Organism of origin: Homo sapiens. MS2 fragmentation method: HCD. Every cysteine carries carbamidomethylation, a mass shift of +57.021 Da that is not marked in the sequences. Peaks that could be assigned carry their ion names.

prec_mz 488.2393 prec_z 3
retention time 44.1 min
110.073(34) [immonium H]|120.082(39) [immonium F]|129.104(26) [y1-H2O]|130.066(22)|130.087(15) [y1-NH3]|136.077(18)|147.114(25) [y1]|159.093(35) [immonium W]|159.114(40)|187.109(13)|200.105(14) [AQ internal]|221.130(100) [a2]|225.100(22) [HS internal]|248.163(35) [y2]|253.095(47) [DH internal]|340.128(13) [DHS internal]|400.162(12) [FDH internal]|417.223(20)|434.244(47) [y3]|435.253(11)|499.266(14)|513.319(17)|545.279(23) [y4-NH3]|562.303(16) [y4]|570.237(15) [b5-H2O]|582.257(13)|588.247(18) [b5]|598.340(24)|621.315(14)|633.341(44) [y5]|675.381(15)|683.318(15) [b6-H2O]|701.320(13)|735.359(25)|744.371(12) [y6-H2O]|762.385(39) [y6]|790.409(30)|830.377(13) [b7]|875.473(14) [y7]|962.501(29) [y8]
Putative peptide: TFDHSLEAQWTK
Assignment confidence: 99%
Modified residues: none; Molecular formula: C66H95N17O21; Theoretical neutral mass: 1461.6888 Da; Intensity explained: 71%; Bond coverage: 8 of 11; Protein match: Procathepsin L (CTSL, P07711); Protein positions: 20-31; Taxon: Homo sapiens; Measured neutral mass: 1461.696 Da; Residues the ladder does not order: T1-H4